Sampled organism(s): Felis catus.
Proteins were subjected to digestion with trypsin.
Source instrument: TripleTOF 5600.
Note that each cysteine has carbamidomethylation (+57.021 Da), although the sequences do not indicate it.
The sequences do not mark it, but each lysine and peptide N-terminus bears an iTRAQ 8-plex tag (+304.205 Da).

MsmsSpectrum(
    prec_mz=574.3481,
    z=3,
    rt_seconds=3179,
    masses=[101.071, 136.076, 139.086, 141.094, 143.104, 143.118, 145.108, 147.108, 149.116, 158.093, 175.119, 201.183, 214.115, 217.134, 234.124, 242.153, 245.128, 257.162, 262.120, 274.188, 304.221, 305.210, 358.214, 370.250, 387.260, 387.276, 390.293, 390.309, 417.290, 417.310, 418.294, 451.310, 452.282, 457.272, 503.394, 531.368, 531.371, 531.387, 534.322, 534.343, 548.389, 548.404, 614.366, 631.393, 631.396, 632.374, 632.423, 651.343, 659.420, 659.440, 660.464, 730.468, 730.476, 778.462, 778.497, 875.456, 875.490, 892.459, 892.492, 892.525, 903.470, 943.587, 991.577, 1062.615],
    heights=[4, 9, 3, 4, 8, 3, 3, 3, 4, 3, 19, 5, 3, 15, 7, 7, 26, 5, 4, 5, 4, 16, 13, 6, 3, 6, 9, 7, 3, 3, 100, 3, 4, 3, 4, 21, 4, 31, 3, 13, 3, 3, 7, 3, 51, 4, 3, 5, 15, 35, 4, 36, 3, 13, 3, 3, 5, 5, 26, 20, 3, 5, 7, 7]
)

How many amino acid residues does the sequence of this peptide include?
12 residues in total.

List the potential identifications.
ILQAVNFPFLVR
Assignment confidence: firm, 99%

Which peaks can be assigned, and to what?
imm Q 101.07; y1-NH3 158.09; y1 175.12; int FP-CO 217.13; int NF-CO 234.12; int LQ 242.15; int FP 245.13; y2-NH3 257.16; int NF 262.12; y2 274.19; int PFL 358.21; y3-NH3 370.25; y3 387.28; a1 390.31; b1 418.29; a2 503.39; b2 531.39; y4 534.34; y5-NH3 614.37; y5 631.39; b3 659.44; b4 730.48; y6 778.46; y7-NH3 875.49; y7 892.49; b6 943.59; y8 991.58; y9 1062.62

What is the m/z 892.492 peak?
What appears at m/z 892.492 is y7, namely the last 7 residues (NFPFLVR), charge 1+.

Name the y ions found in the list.
y1, y2, y3, y4, y5, y6, y7, y8 and y9.

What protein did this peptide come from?
cAMP-dependent protein kinase (PRKACB, A0ABI7XLQ6), residues 141 to 152.

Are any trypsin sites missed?
No missed sites.